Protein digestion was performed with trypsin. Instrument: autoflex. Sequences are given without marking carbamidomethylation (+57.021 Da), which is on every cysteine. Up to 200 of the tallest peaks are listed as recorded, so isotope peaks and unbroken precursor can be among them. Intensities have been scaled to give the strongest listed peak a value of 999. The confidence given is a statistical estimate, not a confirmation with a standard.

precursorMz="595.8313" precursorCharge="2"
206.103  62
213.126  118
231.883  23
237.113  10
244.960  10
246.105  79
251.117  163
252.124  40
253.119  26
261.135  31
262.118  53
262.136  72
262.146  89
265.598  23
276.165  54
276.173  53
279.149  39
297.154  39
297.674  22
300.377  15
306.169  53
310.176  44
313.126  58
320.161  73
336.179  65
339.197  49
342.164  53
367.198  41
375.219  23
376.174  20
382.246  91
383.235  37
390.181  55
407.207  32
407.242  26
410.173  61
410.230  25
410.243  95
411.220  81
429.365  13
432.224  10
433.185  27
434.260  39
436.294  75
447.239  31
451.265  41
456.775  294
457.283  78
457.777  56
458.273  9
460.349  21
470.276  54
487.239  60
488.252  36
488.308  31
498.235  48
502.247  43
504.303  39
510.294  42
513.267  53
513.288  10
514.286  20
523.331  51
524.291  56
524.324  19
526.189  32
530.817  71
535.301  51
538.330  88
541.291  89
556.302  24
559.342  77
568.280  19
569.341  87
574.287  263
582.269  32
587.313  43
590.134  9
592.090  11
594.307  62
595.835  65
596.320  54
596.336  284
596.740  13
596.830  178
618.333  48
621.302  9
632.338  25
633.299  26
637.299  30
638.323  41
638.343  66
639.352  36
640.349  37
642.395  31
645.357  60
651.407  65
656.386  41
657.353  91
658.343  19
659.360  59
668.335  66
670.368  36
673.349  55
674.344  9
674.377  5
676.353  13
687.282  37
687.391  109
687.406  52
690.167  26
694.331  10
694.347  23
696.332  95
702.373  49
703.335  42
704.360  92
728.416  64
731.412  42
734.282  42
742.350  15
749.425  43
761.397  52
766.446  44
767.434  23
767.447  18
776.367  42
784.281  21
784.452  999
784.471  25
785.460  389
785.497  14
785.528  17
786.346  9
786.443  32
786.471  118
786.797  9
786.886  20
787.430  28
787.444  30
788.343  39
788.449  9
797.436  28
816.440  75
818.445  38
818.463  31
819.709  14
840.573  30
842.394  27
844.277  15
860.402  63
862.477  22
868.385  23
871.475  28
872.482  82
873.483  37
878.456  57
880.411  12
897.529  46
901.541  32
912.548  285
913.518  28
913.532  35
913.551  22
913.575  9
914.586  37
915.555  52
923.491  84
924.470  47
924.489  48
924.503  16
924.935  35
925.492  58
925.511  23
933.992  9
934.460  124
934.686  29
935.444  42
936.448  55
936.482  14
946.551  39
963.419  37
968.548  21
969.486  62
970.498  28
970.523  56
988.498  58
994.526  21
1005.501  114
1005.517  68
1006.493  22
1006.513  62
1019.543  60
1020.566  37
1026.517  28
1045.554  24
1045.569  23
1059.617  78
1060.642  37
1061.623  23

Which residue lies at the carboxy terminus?
The residue is lysine (K).

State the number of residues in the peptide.
A total of 10 residues.

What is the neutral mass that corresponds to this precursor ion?
Neutral mass: 1189.648 Da; formula: (m/z − 1.00728) × 2.

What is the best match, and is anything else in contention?
MFKPQALLDK
Match confidence: near certain

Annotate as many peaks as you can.
- y2, 262.136
- y3, 375.219
- y4, 488.308
- y5, 559.342
- y6, 687.406
- y7, 784.452
- y8, 912.548
- y8++, 456.775
- y9, 1059.617
- b3, 407.207
- b7, 816.440
- y6-NH3, 670.368
- y7-H2O, 766.446
- y7-NH3, 767.434
- b3-NH3, 390.181
- b4-NH3, 487.239
- a2, 251.117
- a7, 788.449
- prec-NH3++, 587.313
- prec++, 595.835
- int PQA, 297.154
- a2 isotope, 252.124
- y7-H2O isotope, 767.447
- y7 isotope, 785.460
- y8 isotope, 913.551

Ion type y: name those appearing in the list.
y2, y3, y4, y5, y6, y7, y8 and y9.

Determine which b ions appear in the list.
b3 and b7.

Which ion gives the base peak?
mz=784.452; ion=y7; description=the last 7 residues (PQALLDK), charge 1+